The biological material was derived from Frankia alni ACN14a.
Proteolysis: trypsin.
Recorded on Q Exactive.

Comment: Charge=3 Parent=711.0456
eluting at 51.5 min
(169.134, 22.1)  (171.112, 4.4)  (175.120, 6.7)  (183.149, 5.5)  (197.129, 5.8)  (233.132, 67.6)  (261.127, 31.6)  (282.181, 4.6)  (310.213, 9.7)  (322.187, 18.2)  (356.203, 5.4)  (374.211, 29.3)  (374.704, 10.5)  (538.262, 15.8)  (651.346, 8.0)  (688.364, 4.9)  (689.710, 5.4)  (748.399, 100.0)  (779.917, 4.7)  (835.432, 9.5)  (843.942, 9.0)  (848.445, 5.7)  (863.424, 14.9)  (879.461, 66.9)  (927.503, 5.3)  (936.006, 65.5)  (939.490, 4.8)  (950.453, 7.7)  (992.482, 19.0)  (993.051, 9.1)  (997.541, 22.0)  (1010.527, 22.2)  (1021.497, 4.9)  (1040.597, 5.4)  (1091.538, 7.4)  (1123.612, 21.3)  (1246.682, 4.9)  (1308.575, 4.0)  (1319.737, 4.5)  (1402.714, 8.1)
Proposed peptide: M[+15.9949]LIAQRPTLVEDPISEFR 99%
Share of listed intensity explained: 76%; Protein match: DNA-directed RNA polymerase subunit alpha (rpoA, Q0RRP3); Protein positions: 1-18; Taxon: Frankia alni; Stretches of unproven order: M1-L2, P7-T8, V10-E11, S15-E16
Ion assignments:
(169.134, 22.1)(?)  (171.112, 4.4)(?)  (175.120, 6.7)(y1)  (183.149, 5.5)(?)  (197.129, 5.8)(b2-CH4SO)  (233.132, 67.6)(a2)  (261.127, 31.6)(b2)  (282.181, 4.6)(?)  (310.213, 9.7)(b3-CH4SO)  (322.187, 18.2)(y2)  (356.203, 5.4)(b3-H2O)  (374.211, 29.3)(b3)  (374.704, 10.5)(y6^2+)  (538.262, 15.8)(y4)  (651.346, 8.0)(y5)  (688.364, 4.9)(?)  (689.710, 5.4)(precursor-CH4SO^3+)  (748.399, 100.0)(y6)  (779.917, 4.7)(y13^2+)  (835.432, 9.5)(y14-NH3^2+)  (843.942, 9.0)(y14^2+)  (848.445, 5.7)(?)  (863.424, 14.9)(y7)  (879.461, 66.9)(y15^2+)  (927.503, 5.3)(b8)  (936.006, 65.5)(y16^2+)  (939.490, 4.8)(?)  (950.453, 7.7)(?)  (992.482, 19.0)(?)  (993.051, 9.1)(?)  (997.541, 22.0)(?)  (1010.527, 22.2)(?)  (1021.497, 4.9)(?)  (1040.597, 5.4)(b9)  (1091.538, 7.4)(y9)  (1123.612, 21.3)(?)  (1246.682, 4.9)(?)  (1308.575, 4.0)(?)  (1319.737, 4.5)(b12-CH4SO)  (1402.714, 8.1)(y12)